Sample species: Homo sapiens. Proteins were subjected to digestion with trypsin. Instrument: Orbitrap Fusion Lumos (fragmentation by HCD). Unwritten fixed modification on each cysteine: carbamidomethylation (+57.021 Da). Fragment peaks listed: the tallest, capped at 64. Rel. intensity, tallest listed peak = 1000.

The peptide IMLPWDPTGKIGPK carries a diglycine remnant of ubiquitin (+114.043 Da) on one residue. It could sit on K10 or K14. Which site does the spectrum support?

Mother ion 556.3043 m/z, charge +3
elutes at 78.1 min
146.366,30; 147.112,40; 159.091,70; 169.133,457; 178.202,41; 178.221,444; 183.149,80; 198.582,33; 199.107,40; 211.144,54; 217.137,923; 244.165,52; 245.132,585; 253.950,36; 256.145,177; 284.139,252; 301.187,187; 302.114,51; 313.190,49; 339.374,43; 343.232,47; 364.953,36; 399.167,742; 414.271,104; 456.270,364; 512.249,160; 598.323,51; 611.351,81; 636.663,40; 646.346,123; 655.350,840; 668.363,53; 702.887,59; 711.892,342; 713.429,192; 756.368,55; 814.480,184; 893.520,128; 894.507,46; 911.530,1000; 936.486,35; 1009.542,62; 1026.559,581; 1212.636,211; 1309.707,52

site: K10 | peptide: IMLPWDPTGK[GG]IGPK. Supporting ion data: y2 at 244.165, y3 at 301.187 and y4 at 414.271. Fit: K10, not K14.

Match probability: 99%
Labelled peaks: 911.530: y8, 217.137: a2, 655.350: y11++, 399.167: int(PWD), 245.132: b2, 1026.559: y9, 456.270: y8++, 711.892: y12++, 284.139: int(PW), 1212.636: y10, 713.429: y6, 301.187: y3, 814.480: y7, 256.145: int(PW-CO), 512.249: int(LPWD), 893.520: y8-H2O, 646.346: y11-H2O++, 414.271: y4, 611.351: int(PTGK[GG]I), 183.149: int(LP-CO), 159.091: immonium W, 1009.542: y9-NH3, 702.887: y12-H2O++, 756.368: b6, 211.144: int(LP), 1309.707: y11, 244.165: y2, 302.114: int(WD), 894.507: y8-NH3, 199.107: int(PT), 147.112: y1